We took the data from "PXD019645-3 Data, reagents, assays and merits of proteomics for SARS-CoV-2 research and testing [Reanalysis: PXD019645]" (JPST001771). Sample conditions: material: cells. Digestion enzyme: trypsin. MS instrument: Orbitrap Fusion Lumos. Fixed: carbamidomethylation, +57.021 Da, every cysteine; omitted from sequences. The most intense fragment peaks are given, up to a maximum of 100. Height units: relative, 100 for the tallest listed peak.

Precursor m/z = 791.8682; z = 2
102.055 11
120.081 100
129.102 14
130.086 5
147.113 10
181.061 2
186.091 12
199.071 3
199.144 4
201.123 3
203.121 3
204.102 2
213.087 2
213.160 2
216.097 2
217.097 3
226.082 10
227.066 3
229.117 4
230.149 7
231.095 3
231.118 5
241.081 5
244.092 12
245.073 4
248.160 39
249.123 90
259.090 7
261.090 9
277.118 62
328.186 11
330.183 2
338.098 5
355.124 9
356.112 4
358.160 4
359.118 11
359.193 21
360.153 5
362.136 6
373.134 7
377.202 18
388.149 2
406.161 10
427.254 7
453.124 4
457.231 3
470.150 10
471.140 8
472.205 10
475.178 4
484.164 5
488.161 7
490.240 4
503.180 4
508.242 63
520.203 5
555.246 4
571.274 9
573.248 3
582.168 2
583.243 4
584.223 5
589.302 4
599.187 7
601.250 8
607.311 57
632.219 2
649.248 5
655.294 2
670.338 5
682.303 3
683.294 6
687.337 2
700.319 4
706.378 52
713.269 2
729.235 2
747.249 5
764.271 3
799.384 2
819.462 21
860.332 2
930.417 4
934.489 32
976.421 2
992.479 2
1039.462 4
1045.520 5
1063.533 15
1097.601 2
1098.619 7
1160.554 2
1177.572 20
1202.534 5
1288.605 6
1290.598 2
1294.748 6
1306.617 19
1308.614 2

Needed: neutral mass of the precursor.
1581.722 Da, where the mass equals 2 times (m/z − 1.00728).

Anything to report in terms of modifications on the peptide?
No, none.

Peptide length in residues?
The peptide is 13 residues long.

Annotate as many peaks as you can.
y1 = 147.113, y2 = 248.160, y3 = 377.202, y4 = 508.242, y5 = 607.311, y6 = 706.378, y7 = 819.462, y8 = 934.489, y9 = 1063.533, y10 = 1177.572, y11 = 1306.617, b2 = 277.118, b3 = 406.161, b4 = 520.203, b5 = 649.248, b6 = 764.271, b8 = 976.421, y1-H2O = 129.102, y1-NH3 = 130.086, y2-H2O = 230.149, y3-H2O = 359.193, y9-H2O = 1045.520, y10-NH3 = 1160.554, y11-H2O = 1288.605, b3-H2O = 388.149, b4-NH3 = 503.180, b5-NH3 = 632.219, b6-NH3 = 747.249, b7-NH3 = 860.332, a2 = 249.123, internal VV = 199.144, internal DI-CO = 201.123, internal ET-H2O = 213.087, internal IV = 213.160, internal EN-CO = 216.097, internal EN-H2O = 226.082, internal DI = 229.117, internal ET = 231.095, internal EE-H2O = 241.081, internal EN = 244.092, internal EE = 259.090, internal ME = 261.090, internal DIV = 328.186, internal VVM = 330.183, internal EEN-H2O = 355.124, internal EDI = 358.160, internal NED = 359.118, internal MET = 362.136, internal EEN = 373.134, internal DIVV = 427.254, internal EDIV = 457.231, internal NEDI = 472.205, internal ENED = 488.161, immonium E = 102.055, immonium F = 120.081

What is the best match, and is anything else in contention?
FEENEDIVVMETK (0.99)

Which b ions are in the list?
b2, b3, b4, b5, b6 and b8.

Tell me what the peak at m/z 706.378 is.
For m/z 706.378, the assignment is y6: the last 6 residues (VVMETK), charge 1+.

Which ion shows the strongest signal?
The peak at m/z 120.081 comes from immonium F, that is, the immonium ion of phenylalanine.